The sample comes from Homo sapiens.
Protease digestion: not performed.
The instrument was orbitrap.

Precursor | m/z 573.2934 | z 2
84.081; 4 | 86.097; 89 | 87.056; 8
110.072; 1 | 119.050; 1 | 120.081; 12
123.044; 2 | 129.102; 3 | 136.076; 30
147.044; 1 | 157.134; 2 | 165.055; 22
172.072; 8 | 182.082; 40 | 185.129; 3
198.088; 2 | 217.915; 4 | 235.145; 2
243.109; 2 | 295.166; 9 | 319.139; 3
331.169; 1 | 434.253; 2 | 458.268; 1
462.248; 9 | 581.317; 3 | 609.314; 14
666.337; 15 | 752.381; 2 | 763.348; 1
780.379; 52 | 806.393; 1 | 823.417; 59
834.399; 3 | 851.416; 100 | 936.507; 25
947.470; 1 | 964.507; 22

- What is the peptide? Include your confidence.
  RTGFFGNALY
Conf.: almost certain

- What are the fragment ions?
  86.10 -> imm L/I, 87.06 -> imm N, 120.08 -> imm F, 136.08 -> imm Y, 157.13 -> AL-28 internal, 172.07 -> GN internal, 182.08 -> y1, 185.13 -> AL internal, 243.11 -> GNA internal, 295.17 -> y2, 319.14 -> FGN internal, 434.25 -> a4, 462.25 -> b4, 581.32 -> a5, 609.31 -> b5, 666.34 -> b6, 752.38 -> a7, 763.35 -> b7-17, 780.38 -> b7, 823.42 -> a8, 834.40 -> b8-17, 851.42 -> b8, 936.51 -> a9, 947.47 -> b9-17, 964.51 -> b9

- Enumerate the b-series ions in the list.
  b4, b5, b6, b7, b8 and b9.